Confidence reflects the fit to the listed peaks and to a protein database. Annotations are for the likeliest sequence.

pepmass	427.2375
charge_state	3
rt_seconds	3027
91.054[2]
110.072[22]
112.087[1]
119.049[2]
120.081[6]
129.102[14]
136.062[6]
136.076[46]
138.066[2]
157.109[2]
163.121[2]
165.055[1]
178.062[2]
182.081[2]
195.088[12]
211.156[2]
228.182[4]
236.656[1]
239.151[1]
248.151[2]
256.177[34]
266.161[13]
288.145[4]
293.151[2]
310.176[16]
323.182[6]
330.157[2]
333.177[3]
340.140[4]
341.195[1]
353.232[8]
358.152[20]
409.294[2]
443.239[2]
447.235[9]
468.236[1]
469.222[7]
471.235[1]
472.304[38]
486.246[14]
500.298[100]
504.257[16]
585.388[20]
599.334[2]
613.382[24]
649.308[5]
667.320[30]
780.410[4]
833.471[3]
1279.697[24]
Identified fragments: 110.072 imm. H | 112.087 imm. R-NH3 | 120.081 imm. F | 136.076 imm. Y | 182.081 y_1 | 195.088 internal GH | 228.182 a_2 | 239.151 b_2-NH3 | 256.177 b_2 | 266.161 internal HK | 293.151 y_2-NH3 | 310.176 y_2 | 323.182 internal GHK | 353.232 b_3 | 358.152 internal YGH | 447.235 y_3 | 471.235 internal IYGH | 472.304 a_4 | 486.246 y_4-H2O | 500.298 b_4 | 504.257 y_4 | 585.388 a_5 | 613.382 b_5 | 667.320 y_5 | 780.410 y_6 | 833.471 b_7 | 1279.697 precursor
Match: RVPFIYGHKY (near certain)
Modifications: none
Elemental formula: C63H90N16O13
Calculated mass: 1278.6873 Da
Mass error: +2.6 ppm
Share of listed intensity explained: 87%
Backbone bonds with an ion: 8 of 9
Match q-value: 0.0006
Neutral mass: 1278.691 Da
Order taken from the database: R1-V2

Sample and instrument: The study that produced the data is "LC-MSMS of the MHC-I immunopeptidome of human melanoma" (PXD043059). Sampled organism(s): Homo sapiens. Experimental condition: extract: MHC class I immunoprecipitated peptides. The peptides under study were measured in the absence of a protease digestion step. Measured on orbitrap.